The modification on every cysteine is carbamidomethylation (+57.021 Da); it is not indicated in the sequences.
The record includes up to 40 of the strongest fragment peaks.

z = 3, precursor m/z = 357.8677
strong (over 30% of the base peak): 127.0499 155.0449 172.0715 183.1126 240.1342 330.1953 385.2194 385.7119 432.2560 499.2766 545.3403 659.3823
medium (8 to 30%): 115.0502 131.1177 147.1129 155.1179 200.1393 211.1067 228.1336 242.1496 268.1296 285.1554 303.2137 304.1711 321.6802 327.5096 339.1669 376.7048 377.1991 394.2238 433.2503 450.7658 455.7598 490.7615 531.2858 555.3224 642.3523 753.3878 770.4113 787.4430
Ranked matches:
  GNLQNLERK (high, 99%)
PTMs: none
Molecular formula: C44H78N16O15
Precursor mass error: -1.8 ppm
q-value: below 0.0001
Annotated peaks:
147.1129 y1
155.0449 b2-NH3
172.0715 b2
200.1393 int. NL-CO
228.1336 int. NL
242.1496 int. LQ
268.1296 b3-NH3
285.1554 b3
303.2137 y2
321.6802 y5-NH3^2+
330.1953 y5^2+
385.2194 y6-H2O^2+
385.7119 y6-NH3^2+
394.2238 y6^2+
432.2560 y3
450.7658 y7^2+
499.2766 y8-NH3^2+
545.3403 y4
642.3523 y5-NH3
659.3823 y5
770.4113 y6-NH3
787.4430 y6

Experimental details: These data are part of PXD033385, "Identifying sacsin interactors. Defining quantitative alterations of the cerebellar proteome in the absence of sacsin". Species listed for the study: Homo sapiens and Mus musculus. The sample: strain: C57BL/6; material: cerebellum; genotype: wild type; extract: whole tissue lysate (8 M urea); method: Orbitrap Exploris 480. Peptides were produced with trypsin as the protease. Fragmented using HCD.